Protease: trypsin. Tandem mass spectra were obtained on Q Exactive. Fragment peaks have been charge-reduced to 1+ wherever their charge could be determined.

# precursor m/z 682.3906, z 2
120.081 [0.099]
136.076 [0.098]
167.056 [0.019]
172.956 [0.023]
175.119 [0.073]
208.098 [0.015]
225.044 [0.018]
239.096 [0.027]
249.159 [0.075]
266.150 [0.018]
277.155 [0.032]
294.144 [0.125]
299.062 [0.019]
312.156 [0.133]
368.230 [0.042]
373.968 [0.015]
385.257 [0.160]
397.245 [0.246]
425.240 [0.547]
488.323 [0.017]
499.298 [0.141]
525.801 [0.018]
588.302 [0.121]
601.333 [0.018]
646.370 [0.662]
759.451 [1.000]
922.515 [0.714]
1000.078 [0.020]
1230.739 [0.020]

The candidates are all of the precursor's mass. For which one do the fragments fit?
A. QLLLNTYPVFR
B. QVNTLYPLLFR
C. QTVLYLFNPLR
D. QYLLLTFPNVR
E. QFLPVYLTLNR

The answer is C. Compare the matched b and y ions: 1 for A, 1 for B, 6 for C, 1 for D and 1 for E.

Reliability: 99%
Labelled peaks: 120.081 [imm F], 136.076 [imm Y], 175.119 [y1], 249.159 [internal LY-CO], 277.155 [internal LY], 312.156 [b3-NH3], 368.230 [y3-NH3], 385.257 [y3], 425.240 [b4-NH3], 499.298 [y4], 588.302 [b5-NH3], 646.370 [y5], 759.451 [y6], 922.515 [y7]